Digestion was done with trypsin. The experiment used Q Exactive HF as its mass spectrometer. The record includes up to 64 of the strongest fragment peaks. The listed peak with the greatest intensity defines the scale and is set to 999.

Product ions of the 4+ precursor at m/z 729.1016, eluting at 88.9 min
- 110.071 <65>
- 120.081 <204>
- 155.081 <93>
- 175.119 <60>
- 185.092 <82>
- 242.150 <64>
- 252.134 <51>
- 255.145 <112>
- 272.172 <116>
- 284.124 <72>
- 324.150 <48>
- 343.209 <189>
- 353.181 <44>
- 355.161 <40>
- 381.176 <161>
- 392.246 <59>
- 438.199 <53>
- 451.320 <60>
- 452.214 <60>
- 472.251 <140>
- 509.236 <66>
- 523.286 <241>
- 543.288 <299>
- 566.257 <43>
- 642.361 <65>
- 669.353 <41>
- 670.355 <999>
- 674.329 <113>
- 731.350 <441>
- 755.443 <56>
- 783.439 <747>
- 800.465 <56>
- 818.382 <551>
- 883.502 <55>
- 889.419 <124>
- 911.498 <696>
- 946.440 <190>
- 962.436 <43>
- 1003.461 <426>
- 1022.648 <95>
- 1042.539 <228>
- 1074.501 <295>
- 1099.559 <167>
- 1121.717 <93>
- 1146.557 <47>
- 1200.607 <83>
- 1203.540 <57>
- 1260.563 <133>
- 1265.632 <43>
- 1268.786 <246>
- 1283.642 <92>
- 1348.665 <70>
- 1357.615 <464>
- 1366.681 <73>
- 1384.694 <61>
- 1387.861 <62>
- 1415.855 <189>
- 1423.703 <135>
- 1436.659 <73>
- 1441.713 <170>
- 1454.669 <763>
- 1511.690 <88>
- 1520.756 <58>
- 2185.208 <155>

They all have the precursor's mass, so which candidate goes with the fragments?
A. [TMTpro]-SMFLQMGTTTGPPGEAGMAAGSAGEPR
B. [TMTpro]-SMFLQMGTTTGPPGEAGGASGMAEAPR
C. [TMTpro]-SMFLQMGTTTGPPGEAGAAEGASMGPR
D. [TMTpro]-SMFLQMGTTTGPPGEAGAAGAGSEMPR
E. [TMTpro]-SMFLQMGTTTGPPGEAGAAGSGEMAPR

Best fit: B
Matched ions (b and y): 18 for A, 25 for B, 19 for C, 19 for D and 20 for E.

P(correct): 99%
Peak identities: b3 (670.355), y16 (1454.669), b4 (783.439), b5 (911.498), y8 (818.382), y15 (1357.615), y7 (731.350), y11 (1003.461), y5 (543.288), y12 (1074.501), b2 (523.286), b6 (1042.539), imm(F) (120.081), y10 (946.440), y3 (343.209), b11-H2O (1441.713), b7 (1099.559), internal PPGE (381.176), y4 (472.251), y14 (1260.563), y9 (889.419), y2 (272.172), y6 (674.329), y2-NH3 (255.145), internal GP (155.081), b9-H2O (1283.642), y17 (1511.690), b8 (1200.607), y16-H2O (1436.659), internal PGE (284.124), internal PPGEAG (509.236), a3 (642.361), internal LQ (242.150), b10-H2O (1384.694), internal PPGEA (452.214), y1 (175.119), b1 (392.246), y13 (1203.540), a4 (755.443), a5 (883.502), internal GPP (252.134), internal TGPP (353.181), internal PGEA (355.161)